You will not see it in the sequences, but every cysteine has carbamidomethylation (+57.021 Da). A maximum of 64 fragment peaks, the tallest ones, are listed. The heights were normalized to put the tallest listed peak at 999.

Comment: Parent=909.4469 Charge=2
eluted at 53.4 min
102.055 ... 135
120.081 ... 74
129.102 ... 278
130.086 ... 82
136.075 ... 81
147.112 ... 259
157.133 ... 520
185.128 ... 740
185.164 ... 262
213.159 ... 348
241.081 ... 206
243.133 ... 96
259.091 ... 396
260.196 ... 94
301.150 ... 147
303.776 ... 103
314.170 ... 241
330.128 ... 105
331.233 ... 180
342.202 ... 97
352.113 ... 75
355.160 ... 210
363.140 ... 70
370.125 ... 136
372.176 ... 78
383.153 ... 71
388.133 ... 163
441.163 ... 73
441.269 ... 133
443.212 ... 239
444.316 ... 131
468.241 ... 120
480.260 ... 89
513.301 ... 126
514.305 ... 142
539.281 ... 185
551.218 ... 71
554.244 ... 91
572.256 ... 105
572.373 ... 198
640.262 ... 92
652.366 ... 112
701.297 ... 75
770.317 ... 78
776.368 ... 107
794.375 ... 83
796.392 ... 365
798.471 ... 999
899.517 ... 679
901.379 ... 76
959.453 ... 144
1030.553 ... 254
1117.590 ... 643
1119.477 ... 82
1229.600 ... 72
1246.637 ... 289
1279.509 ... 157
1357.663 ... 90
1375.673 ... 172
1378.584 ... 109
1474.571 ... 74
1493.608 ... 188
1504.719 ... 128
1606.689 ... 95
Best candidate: ALEEEESMTPEQLAIK
Posterior probability: 0.99
PTMs: none
Elemental formula: C77H128N18O30S
Calculated monoisotopic mass: 1816.8764 Da
Precursor error: +1.5 ppm
Explained intensity: 70%
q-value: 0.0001
From protein: 26S proteasome non-ATPase regulatory subunit 14 (LOC116293205, A0A6P8HUW6)
Observed mass: 1816.879 Da
Order taken from the database: A1-L2, P10-E11
Peak annotations: 102.055 immonium E, 129.102 y1-18, 130.086 y1-17, 147.112 y1, 157.133 a2, 185.128 b2, 241.081 int(EE-18), 243.133 int(LE), 259.091 int(EE), 260.196 y2, 314.170 b3, 331.233 y3, 355.160 int(PEQ), 370.125 int(EEE-18), 372.176 int(LEE), 388.133 int(EEE), 443.212 b4, 444.316 y4, 468.241 int(PEQL), 539.281 int(PEQLA), 554.244 b5-18, 572.256 b5, 572.373 y5, 652.366 int(PEQLAI), 701.297 b6, 770.317 b7-18, 798.471 y7, 899.517 y8, 1030.553 y9, 1117.590 y10, 1229.600 y11-17, 1246.637 y11, 1357.663 y12-18, 1375.673 y12, 1504.719 y13

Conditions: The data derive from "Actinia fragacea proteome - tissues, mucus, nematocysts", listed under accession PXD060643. The sample was prepared from Actinia fragacea. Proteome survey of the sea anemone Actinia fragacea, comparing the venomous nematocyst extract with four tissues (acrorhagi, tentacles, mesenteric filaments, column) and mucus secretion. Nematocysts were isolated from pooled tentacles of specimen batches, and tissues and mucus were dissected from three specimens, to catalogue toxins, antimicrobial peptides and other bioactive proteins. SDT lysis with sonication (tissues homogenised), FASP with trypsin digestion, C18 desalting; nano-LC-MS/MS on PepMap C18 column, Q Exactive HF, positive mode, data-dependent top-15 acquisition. Sample details: material: nematocysts; extract: SDT buffer protein extract, trypsin digest. Digest: trypsin. Recorded on Q Exactive HF.